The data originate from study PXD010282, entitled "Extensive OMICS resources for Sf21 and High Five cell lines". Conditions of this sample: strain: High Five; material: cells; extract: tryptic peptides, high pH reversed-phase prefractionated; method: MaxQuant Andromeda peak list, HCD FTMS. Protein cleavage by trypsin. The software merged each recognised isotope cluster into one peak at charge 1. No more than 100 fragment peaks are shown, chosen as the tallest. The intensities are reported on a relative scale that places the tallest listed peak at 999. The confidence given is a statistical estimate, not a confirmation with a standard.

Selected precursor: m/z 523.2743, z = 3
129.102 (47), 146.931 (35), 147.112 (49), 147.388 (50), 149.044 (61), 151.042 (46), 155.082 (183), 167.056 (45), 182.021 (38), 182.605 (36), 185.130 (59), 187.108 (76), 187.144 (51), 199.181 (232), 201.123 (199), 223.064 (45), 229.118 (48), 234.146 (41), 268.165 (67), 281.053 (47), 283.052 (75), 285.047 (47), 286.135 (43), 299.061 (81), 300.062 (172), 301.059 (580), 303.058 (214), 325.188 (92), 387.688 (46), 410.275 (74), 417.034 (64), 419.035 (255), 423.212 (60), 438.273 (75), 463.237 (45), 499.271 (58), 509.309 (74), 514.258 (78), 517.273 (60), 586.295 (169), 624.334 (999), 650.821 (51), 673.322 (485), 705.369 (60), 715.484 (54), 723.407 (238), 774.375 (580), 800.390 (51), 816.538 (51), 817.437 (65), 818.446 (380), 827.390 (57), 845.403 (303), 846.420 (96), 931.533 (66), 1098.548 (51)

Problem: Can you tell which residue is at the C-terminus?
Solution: K, that is, lysine.

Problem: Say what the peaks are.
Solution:
* 624.334 = b7
* 774.375 = y7
* 673.322 = y6
* 845.403 = y8
* 723.407 = b8
* 155.082 = b2
* 586.295 = y5
* 325.188 = b4
* 438.273 = b5
* 410.275 = a5
* 509.309 = b6
* 268.165 = b3
* 517.273 = parent-H2O+++
* 423.212 = y8++
* 185.130 = IA internal
* 499.271 = y4
* 827.390 = y8-H2O
* 650.821 = y13++
* 147.112 = y1
* 129.102 = y1-H2O
* 387.688 = y7++

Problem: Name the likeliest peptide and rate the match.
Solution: {"PGIGIADVATSSTNHK": "confident, 99%"}

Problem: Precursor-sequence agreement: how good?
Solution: Expected m/z 523.2740; deviation +0.6 ppm.